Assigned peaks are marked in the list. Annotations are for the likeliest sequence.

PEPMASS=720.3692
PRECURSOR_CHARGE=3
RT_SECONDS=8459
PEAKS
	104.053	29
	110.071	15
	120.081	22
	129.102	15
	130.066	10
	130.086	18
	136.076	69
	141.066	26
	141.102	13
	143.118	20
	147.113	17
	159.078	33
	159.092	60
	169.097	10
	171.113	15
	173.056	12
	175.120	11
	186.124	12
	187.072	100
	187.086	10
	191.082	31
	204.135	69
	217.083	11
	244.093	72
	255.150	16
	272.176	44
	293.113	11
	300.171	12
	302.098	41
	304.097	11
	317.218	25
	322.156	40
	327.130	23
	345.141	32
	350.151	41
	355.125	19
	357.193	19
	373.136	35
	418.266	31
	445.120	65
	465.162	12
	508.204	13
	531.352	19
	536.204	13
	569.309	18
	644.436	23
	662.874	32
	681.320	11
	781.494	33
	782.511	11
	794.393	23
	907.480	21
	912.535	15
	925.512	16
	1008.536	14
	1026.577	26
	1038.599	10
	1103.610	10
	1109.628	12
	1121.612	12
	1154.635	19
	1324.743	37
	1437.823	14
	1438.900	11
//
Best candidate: no peptide assigned
Precursor neutral mass: 2158.086 Da

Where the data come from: Organism: Homo sapiens. Proteolytic enzyme: trypsin. Fragmentation was carried out by HCD, with LTQ as the instrument.